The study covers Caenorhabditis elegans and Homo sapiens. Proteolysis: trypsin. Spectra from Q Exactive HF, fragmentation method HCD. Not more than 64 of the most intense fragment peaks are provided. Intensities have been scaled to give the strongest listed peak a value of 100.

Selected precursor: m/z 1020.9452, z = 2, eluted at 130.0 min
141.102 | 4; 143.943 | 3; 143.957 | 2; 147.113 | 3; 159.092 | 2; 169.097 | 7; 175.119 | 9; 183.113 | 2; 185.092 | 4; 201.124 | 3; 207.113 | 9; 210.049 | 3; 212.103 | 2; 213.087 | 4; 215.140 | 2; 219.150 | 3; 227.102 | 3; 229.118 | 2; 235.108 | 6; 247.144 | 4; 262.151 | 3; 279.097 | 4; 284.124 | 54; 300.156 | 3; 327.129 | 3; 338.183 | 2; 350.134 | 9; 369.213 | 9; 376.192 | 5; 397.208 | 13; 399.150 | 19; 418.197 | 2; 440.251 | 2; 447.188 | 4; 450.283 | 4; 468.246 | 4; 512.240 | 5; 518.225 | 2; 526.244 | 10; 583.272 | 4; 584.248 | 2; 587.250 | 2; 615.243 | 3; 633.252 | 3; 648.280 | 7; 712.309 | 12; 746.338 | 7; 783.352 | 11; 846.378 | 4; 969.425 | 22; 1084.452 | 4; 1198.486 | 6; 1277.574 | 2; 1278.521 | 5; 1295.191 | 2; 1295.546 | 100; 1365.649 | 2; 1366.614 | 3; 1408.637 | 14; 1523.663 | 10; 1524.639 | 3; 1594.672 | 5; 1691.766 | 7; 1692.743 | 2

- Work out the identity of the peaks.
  {"175.119": "y(1) +R", "338.183": "y(2) +Y", "526.244": "y(4) +GM", "712.309": "y(6) +GE", "783.352": "y(7) +A", "969.425": "y(8) +W", "1084.452": "y(9) +D", "1198.486": "y(10) +N", "1295.546": "y(11) +P", "648.280": "y(11)^2", "1408.637": "y(12) +L", "1523.663": "y(13) +D", "1691.766": "y(15) +PA", "846.378": "y(15)^2", "235.108": "b(2) +AY", "350.134": "b(3) +D", "447.188": "b(4) +P", "518.225": "b(5) +A", "633.252": "b(6) +D", "746.338": "b(7) +L", "1278.521": "y(11)-NH3", "615.243": "b(6)-H2O", "207.113": "a(2)", "141.102": "int. PA-CO", "169.097": "int. PA", "185.092": "int. DP-CO", "201.124": "int. DL-CO", "212.103": "int. PN", "213.087": "int. DP", "229.118": "int. DL", "279.097": "int. YD", "284.124": "int. DPA", "300.156": "int. ADL", "327.129": "int. PND", "397.208": "int. PADL", "399.150": "int. DPAD", "584.248": "int. PNDWA", "159.092": "immonium W"}

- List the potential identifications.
  AYDPADLPNDWAGEGMYR
Estimated probability: 99%

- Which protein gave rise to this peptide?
  Probable endochitinase (cht-1, Q11174, Caenorhabditis elegans), residues 100 to 117.